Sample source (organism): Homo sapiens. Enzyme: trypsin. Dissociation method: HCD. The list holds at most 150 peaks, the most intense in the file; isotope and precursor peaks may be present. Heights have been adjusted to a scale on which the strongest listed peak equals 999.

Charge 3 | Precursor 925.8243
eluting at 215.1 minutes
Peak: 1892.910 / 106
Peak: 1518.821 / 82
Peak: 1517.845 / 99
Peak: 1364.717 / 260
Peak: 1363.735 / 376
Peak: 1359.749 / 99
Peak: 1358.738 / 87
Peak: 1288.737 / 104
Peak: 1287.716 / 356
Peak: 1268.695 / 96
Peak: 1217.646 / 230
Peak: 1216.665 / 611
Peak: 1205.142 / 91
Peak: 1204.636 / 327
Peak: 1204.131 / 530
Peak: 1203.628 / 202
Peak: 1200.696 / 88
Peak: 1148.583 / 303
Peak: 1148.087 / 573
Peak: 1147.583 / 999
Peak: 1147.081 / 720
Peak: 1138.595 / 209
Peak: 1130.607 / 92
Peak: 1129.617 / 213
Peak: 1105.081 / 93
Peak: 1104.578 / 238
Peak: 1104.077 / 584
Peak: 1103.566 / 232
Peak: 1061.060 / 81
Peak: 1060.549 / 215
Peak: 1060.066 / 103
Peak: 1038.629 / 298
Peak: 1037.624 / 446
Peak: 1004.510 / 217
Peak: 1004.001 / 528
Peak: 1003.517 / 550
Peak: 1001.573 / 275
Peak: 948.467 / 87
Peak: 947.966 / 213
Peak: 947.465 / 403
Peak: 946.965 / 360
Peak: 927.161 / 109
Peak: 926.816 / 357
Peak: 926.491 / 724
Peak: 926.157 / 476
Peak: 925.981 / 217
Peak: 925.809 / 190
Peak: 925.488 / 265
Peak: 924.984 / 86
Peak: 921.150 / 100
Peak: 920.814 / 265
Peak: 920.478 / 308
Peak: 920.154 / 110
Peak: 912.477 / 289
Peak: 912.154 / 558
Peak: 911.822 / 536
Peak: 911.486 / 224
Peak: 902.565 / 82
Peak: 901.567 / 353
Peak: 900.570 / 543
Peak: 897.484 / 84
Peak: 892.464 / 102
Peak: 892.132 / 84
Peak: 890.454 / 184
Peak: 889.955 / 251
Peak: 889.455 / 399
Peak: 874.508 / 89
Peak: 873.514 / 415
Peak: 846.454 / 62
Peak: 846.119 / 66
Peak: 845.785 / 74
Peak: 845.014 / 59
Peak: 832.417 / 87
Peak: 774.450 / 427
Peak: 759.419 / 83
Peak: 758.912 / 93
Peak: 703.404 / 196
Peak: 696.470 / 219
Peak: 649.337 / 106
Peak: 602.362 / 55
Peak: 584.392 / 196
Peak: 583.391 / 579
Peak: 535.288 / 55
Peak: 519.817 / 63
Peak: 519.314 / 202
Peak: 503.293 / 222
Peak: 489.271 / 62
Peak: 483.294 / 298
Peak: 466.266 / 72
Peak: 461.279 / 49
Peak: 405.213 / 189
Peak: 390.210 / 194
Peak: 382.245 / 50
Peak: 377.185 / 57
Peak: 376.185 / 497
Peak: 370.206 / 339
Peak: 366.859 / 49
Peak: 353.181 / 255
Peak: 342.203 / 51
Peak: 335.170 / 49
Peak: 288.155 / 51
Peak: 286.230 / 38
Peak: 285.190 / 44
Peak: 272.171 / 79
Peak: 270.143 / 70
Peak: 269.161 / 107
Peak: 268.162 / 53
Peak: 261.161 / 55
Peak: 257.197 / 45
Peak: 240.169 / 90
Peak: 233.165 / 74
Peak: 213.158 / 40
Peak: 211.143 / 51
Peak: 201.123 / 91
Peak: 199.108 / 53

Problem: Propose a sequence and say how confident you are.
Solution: [Carbamyl]-TPKLSSIIDC[Carbamidomethyl]TGTASYHGFLPVLVR
Conf.: near certain, 99%

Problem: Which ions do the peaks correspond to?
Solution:
201.123 LS internal
211.143 LP internal
213.158 VL internal
270.143 LSS-H2O internal
288.155 LSS internal
342.203 IID internal
353.181 b3-NH3
370.206 b3
466.266 b4-NH3
483.294 b4
519.314 y9++
519.817 y9++ 13C
583.391 y5
584.392 y5 13C
696.470 y6
758.912 y14++
759.419 y14++ 13C
889.455 y16++
889.955 y16++ 13C
890.454 y16++ 13C2
900.570 y8
901.567 y8 13C
902.565 y8 13C2
920.154 p-NH3+++
946.965 y17++
947.465 y17++ 13C
947.966 y17++ 13C2
948.467 y17++ 13C3
1003.517 y18++
1037.624 y9
1038.629 y9 13C
1060.066 y19++
1103.566 y20++
1104.077 y20++ 13C
1104.578 y20++ 13C2
1105.081 y20++ 13C3
1147.081 y21++
1147.583 y21++ 13C
1148.087 y21++ 13C2
1148.583 y21++ 13C3
1200.696 y10
1203.628 y22++
1204.131 y22++ 13C
1204.636 y22++ 13C2
1205.142 y22++ 13C3
1287.716 y11
1358.738 y12
1359.749 y12 13C
1892.910 y17
Probably co-isolated: LFDIFSQQVATVIQSR (2+, m/z 926.50): b2 261.161, b3 376.185, y3 390.210, b4 489.271, y4 503.293, y5 602.362, y6 703.404, y7 774.450, y8 873.514, y9 1001.573, y11 1216.665, y12 1363.735